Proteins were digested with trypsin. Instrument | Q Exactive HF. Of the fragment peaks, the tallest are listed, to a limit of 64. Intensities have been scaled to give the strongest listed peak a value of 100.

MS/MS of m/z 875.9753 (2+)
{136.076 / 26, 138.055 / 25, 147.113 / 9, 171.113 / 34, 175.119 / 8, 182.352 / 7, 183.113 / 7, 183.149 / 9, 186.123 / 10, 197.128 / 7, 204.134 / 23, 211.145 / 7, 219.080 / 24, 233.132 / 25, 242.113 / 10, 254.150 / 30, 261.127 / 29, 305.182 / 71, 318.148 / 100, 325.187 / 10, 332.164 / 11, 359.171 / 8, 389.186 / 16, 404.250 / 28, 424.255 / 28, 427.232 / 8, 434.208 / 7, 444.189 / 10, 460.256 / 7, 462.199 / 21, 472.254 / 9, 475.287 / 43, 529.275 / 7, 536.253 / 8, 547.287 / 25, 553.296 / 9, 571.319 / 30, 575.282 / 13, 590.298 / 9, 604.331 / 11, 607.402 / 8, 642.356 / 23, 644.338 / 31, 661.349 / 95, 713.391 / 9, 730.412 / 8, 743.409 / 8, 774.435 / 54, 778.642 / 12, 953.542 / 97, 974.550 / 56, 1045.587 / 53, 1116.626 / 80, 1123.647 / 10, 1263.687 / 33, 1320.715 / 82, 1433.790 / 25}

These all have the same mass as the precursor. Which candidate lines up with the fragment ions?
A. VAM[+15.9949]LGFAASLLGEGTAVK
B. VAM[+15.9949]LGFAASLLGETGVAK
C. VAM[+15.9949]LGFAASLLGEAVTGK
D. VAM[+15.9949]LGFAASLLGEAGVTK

Answer: C
Match counts for b and y ions: 13 for A, 13 for B, 16 for C and 14 for D.

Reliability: 0.99
Assigned peaks:
- y(1), 147.113
- b(2), 171.113
- y(2)-H2O, 186.123
- y(2), 204.134
- int AM[+15.9949], 219.080
- int M[+15.9949]L-CO, 233.132
- b(3)-CH4SO, 254.150
- int M[+15.9949]L, 261.127
- y(3), 305.182
- b(3), 318.148
- int AM[+15.9949]L, 332.164
- int AM[+15.9949]LG, 389.186
- y(4), 404.250
- b(5)-CH4SO, 424.255
- y(5), 475.287
- y(6), 604.331
- b(7)-CH4SO, 642.356
- y(7), 661.349
- y(8), 774.435
- y(10), 974.550
- y(11), 1045.587
- y(12), 1116.626
- y(13), 1263.687
- y(14), 1320.715
- y(15), 1433.790